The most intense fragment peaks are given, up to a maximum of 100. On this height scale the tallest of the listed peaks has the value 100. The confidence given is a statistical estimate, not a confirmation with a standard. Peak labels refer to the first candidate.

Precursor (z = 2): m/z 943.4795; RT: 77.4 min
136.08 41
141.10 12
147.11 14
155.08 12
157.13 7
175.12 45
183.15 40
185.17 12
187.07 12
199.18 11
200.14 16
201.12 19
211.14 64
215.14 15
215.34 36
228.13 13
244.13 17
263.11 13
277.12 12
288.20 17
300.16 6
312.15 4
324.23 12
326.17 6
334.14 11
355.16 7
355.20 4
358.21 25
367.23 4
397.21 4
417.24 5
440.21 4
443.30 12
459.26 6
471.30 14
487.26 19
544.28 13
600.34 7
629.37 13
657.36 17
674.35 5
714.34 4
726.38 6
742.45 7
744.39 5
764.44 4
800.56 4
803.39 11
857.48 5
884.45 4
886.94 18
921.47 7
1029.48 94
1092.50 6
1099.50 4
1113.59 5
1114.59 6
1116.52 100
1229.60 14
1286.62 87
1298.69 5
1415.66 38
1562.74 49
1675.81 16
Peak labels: 175.12 y1; 183.15 a2; 187.07 EG internal; 201.12 LS internal; 211.14 b2; 277.12 FE internal; 288.20 y2; 300.16 EGL internal; 324.23 b3; 334.14 FEG internal; 355.20 GLSP internal; 358.21 PLF internal; 417.24 y3; 443.30 a4; 471.30 b4; 487.26 PLFE internal; 544.28 PLFEG internal; 600.34 b5; 629.37 a6; 657.36 b6; 674.35 y5; 803.39 y6; 886.94 y15^2; 1029.48 y8; 1099.50 y9-17; 1116.52 y9; 1229.60 y10; 1286.62 y11; 1415.66 y12; 1562.74 y13; 1675.81 y14
Candidates, best first:
* IPLFEGLSPEEQEELR: almost certain, 99%
Formula: C84H132N20O29 | Mass error: -1.3 ppm | Explained intensity: 71% | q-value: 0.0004 | Order not shown by the fragments: P9-E10, Q12-E13

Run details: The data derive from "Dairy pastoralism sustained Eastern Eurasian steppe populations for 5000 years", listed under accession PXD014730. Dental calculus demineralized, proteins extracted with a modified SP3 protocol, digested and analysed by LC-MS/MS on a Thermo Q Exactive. The sample: organism: Homo sapiens (ancient); material: dental calculus; extract: demineralized, SP3 protein extraction. Proteins were proteolysed with trypsin. Acquisition instrument: Q Exactive.